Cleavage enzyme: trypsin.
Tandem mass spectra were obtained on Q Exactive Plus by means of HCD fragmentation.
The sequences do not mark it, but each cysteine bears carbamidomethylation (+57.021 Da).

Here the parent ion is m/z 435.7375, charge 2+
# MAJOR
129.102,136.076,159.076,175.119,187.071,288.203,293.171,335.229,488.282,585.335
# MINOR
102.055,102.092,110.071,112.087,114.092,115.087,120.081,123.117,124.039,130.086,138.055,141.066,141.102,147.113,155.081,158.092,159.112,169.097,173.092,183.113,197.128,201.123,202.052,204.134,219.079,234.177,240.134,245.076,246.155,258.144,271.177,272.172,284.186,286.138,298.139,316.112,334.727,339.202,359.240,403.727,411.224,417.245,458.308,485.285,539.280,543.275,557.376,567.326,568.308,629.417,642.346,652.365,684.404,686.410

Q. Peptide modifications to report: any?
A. No, none to report.

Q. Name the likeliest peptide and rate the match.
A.
- GEVPAELR (99%)

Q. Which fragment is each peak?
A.
imm E: 102.055
imm R-NH3: 112.087
internal PA-CO: 141.102
y1-NH3: 158.092
a2: 159.076
internal PA: 169.097
y1: 175.119
b2: 187.071
internal VP: 197.128
a3: 258.144
y2-NH3: 271.177
b3: 286.138
y2: 288.203
y5^2: 293.171
internal PAE: 298.139
internal PAEL: 411.224
y3: 417.245
y4: 488.282
y5-H2O: 567.326
y5-NH3: 568.308
y5: 585.335
y6: 684.404

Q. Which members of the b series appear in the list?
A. b2 and b3.

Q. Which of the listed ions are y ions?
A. y1, y2, y3, y4, y5 and y6.

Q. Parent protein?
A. NSFL1 cofactor p47 (NSFL1C, Q9UNZ2), residues 216 to 223.